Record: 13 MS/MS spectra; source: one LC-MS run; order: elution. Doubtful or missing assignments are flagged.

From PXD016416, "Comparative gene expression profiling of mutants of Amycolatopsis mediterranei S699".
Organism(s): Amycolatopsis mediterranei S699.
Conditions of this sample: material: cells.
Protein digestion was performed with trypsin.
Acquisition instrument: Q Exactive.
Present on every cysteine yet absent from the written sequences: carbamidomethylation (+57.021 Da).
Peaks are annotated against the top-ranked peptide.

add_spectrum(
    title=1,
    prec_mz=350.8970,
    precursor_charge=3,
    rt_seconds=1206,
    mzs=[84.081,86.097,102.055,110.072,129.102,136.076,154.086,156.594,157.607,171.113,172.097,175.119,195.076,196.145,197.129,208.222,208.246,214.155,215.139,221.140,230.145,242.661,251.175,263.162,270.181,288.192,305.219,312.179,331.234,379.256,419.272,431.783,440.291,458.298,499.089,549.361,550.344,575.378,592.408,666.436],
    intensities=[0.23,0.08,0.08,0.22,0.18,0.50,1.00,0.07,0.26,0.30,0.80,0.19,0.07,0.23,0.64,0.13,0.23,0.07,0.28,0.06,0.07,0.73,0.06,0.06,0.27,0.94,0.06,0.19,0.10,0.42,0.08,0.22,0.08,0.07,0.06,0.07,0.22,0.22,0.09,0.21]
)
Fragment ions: none made
Suggested sequence: no peptide assigned

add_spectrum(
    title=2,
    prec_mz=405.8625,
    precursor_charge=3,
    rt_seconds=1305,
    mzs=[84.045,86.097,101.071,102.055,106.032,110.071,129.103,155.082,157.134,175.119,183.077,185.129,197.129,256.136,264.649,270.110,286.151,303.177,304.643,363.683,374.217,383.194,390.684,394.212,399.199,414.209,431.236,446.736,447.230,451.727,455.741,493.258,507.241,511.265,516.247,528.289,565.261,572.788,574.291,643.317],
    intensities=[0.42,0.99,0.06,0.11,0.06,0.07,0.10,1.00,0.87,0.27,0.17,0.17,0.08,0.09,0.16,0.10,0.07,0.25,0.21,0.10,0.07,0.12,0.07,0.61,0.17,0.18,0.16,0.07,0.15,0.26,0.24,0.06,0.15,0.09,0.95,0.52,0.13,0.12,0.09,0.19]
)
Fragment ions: none made
Suggested sequence: no confident match

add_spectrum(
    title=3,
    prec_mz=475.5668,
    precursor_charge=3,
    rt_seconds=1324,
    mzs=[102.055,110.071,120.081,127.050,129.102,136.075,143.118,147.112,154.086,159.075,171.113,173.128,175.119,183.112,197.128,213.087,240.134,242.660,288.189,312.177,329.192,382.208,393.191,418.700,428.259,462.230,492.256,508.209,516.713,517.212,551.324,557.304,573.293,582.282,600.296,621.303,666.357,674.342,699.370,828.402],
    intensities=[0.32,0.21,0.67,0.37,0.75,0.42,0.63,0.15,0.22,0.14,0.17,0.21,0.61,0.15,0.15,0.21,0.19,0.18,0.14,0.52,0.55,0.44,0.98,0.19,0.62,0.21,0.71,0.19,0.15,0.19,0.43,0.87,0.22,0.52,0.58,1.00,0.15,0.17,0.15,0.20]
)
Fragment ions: none made
Suggested sequence: unassigned

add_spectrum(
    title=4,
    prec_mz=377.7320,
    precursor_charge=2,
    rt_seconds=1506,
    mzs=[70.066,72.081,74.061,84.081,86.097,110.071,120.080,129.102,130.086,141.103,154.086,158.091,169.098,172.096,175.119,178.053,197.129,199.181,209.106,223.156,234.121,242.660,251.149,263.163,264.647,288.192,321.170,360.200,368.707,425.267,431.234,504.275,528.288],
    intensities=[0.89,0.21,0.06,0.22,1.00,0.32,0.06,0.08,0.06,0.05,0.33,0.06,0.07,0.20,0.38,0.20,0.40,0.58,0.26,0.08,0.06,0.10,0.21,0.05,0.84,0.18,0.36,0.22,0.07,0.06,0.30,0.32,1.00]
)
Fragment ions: y1 (175.119), y3 (360.200), y4 (431.234), y5 (528.288), y5^2 (264.647), y1-NH3 (158.091), a2 (199.181), internal PA-CO (141.103), internal PA (169.098), imm P (70.066), imm L/I (86.097)
Suggested sequence: LLPAGQR - 75%

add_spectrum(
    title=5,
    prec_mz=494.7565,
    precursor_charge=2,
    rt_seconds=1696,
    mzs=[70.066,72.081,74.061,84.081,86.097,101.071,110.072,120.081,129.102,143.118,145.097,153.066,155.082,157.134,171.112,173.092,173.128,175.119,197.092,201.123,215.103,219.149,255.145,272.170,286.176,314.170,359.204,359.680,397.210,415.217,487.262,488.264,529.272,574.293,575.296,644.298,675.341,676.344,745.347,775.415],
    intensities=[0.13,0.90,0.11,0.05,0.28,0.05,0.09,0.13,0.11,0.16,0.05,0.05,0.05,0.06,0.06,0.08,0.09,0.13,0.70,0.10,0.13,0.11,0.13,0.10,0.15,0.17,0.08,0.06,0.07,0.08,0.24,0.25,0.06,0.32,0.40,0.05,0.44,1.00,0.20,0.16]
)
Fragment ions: none made
Suggested sequence: unidentified

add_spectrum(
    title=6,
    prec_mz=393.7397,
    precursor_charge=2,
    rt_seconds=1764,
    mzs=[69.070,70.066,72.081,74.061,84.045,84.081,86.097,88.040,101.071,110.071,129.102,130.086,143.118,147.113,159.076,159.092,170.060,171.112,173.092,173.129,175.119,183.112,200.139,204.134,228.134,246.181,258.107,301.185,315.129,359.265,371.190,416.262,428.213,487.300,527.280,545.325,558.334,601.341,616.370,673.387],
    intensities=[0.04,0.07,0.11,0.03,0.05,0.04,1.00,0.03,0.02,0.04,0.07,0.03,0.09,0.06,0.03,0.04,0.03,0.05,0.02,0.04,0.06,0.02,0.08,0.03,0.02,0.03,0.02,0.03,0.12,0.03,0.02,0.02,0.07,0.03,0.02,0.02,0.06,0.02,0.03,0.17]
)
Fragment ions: y1 (147.113), y2 (246.181), y3 (359.265), y5 (545.325), b4 (428.213), y1-H2O (129.102), y1-NH3 (130.086), a1 (101.071), imm V (72.081), imm Q-NH3 (84.045), imm K-NH3 (84.081), imm L/I (86.097), imm D (88.040)
Suggested sequence: QLADLVK - 25%; QIADLVK - 25%

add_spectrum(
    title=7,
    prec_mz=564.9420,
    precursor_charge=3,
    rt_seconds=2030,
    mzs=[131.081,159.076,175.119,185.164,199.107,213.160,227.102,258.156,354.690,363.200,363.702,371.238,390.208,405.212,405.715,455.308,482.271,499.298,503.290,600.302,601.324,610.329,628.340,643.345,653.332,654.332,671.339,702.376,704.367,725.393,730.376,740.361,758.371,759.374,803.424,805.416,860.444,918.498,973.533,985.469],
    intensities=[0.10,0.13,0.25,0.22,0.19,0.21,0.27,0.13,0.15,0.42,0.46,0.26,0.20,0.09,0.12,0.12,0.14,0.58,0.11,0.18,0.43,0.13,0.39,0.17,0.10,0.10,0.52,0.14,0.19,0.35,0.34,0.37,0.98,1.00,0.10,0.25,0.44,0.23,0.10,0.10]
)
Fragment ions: none made
Suggested sequence: no reliable match

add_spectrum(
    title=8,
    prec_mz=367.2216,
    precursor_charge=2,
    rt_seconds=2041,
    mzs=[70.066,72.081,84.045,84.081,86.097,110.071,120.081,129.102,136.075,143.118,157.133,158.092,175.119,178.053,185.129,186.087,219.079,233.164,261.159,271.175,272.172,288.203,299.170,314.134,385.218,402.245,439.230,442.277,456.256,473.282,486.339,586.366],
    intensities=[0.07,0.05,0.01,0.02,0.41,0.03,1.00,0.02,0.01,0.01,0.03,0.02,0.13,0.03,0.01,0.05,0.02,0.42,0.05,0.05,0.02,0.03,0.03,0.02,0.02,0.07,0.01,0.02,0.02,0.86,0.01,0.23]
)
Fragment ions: none made
Suggested sequence: no confident match

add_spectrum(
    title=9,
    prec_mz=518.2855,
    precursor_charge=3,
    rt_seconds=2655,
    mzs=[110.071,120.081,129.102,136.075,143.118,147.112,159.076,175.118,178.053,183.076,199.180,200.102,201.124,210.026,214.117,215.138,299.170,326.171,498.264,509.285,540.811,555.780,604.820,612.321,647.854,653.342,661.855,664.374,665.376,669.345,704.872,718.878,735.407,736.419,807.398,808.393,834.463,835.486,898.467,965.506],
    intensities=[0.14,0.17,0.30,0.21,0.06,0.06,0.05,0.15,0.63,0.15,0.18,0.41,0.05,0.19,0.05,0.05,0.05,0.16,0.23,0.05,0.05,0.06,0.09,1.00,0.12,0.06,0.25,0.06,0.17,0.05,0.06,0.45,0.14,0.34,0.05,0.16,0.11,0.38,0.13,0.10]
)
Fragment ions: none made
Suggested sequence: not identified

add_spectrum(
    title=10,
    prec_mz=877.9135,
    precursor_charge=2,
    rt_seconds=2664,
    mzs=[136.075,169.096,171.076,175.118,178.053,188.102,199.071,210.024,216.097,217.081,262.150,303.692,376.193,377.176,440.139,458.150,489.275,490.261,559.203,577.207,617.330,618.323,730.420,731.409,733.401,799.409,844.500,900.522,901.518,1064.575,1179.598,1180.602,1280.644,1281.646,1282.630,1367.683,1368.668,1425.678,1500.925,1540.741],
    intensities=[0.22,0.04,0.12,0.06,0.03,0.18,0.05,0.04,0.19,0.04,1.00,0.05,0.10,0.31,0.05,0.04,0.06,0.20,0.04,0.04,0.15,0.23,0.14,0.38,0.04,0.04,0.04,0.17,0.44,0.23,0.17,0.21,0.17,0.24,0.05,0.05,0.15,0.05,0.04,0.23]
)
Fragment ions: none made
Suggested sequence: no confident match

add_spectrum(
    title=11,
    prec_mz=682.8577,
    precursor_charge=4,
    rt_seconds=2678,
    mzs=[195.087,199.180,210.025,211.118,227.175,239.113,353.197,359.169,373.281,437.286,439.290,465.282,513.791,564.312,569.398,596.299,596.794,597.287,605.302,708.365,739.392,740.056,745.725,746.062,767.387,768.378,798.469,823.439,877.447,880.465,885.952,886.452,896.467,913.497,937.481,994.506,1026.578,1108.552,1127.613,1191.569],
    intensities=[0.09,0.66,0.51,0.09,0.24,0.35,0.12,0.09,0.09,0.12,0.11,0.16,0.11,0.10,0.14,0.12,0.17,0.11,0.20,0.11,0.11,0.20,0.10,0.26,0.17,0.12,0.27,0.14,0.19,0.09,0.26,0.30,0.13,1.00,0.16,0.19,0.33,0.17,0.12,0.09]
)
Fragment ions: none made
Suggested sequence: not identified

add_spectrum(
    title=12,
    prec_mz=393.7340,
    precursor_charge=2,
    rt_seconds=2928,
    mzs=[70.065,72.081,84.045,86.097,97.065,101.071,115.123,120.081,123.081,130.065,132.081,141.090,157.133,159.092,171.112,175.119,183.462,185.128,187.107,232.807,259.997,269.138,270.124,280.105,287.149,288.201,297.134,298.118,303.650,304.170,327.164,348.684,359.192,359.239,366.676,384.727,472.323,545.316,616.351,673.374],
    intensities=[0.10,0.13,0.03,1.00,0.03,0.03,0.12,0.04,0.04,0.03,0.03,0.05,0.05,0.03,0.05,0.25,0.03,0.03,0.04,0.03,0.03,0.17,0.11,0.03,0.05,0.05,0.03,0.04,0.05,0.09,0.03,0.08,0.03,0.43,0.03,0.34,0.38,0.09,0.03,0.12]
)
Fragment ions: y1 (175.119), y3 (359.239), y4 (545.316), y5 (616.351), y6 (673.374), b2 (171.112), precursor-H2O^2 (384.727), internal LA-CO (157.133), internal LA (185.128), imm L/I (86.097), imm W (159.092)
Suggested sequence: LGAWLAR - 85%
Mods: none
Precursor error: -1.7 ppm
Organism: Amycolatopsis mediterranei

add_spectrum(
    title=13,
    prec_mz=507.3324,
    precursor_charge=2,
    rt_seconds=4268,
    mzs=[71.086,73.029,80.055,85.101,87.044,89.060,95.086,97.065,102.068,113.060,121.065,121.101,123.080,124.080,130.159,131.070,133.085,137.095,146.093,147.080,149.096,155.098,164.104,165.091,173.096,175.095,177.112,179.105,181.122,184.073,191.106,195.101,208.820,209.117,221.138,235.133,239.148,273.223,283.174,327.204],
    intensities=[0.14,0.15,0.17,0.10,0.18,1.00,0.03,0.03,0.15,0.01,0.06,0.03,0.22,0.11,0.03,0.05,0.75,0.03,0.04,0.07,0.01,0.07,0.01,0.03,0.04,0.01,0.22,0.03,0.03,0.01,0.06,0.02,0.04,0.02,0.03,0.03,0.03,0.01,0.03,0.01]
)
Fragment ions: none made
Suggested sequence: not identified